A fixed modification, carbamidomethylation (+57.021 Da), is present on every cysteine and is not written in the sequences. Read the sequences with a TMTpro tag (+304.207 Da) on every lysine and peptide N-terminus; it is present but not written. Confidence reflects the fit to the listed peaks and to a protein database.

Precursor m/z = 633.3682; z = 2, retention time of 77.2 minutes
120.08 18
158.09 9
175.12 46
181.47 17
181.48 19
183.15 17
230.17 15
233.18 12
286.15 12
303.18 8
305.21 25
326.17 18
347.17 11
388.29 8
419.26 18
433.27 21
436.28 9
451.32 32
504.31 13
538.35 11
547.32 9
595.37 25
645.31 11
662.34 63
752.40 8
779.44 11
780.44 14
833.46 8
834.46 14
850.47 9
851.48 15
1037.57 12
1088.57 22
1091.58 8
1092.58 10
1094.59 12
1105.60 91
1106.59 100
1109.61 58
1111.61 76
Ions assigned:
175.12 y1
303.18 y2
833.46 y7
433.27 b1
504.31 b2
779.44 b4
850.47 b5
158.09 y1-17
286.15 y2-17
120.08 imm F
305.21 whole tag
Sequence: QAQFALQR
Match confidence: 0.99
Not ruled out: none close
PTMs: only the fixed ones
Chemical formula: C50[13C]7H93N15[15N]2O15
Monoisotopic mass: 1264.7213 Da
Backbone bonds with an ion: 6 of 7
Neutral mass: 1264.722 Da

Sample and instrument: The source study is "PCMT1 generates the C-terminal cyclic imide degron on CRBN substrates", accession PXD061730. The study's record names Homo sapiens and Mus musculus. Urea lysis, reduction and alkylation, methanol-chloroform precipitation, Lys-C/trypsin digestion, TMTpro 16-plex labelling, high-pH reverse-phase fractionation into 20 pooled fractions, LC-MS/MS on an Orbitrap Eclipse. Recorded for this sample: run type: fraction series; material: hippocampus; tmt channels: wild type and Crbn knockout mice (4 each); fraction: 14. The digest was prepared with trypsin. Mass spectrometer: Orbitrap Eclipse. Fragmentation method: HCD.